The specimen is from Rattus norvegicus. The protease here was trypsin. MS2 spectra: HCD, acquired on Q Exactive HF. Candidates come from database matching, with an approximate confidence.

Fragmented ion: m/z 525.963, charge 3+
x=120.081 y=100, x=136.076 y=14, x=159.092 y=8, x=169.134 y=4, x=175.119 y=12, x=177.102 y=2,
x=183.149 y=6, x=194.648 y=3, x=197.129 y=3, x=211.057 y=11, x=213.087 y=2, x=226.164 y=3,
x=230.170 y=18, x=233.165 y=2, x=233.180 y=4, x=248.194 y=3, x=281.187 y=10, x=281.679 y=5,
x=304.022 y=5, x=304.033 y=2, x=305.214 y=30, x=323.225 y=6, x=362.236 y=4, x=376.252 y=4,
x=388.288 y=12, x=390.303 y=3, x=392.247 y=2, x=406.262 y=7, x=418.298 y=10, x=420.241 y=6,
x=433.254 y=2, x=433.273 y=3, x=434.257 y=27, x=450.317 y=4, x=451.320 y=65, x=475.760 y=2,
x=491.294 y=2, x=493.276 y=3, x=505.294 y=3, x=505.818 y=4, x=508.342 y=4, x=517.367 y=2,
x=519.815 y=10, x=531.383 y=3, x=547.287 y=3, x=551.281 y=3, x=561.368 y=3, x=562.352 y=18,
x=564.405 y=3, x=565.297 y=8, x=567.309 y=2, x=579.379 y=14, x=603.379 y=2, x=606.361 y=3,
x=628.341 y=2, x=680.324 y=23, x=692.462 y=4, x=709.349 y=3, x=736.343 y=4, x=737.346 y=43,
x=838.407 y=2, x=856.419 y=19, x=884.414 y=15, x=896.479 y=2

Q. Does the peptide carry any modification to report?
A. Modified: yes (a TMTpro tag on the N-terminus and a TMTpro tag on K8).

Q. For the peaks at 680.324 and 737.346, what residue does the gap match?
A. The distance between the peaks is 57.022, which fits the residue mass of glycine (G), 57.021.

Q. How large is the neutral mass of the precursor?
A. First m/z − 1.00728, then × 3: 1574.867 Da.

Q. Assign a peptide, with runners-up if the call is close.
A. (tmtpro)-EMDGFLQK(tmtpro) (confidence 0.99)

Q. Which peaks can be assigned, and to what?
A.
immonium F	120.08
y(1)(2+)	226.16
y(2)-NH3(2+)	281.68
tag ion	305.21
a(1)	406.26
b(1)	434.26
y(1)	451.32
b(2)-H2O	547.29
y(2)-H2O	561.37
y(2)-NH3	562.35
b(2)	565.30
y(2)	579.38
b(3)	680.32
y(3)	692.46
a(4)	709.35
b(4)	737.35
a(5)	856.42
b(5)	884.41

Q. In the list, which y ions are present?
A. y1, y2 and y3.

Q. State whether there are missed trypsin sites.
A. Zero.

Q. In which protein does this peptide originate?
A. Phosphomannomutase (Pmm2, B5DF46), residues 23 to 30.

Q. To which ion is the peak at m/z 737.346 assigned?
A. The peak at m/z 737.346 is assigned to b(4), which represents the first 4 residues (EMDG), charge 1+.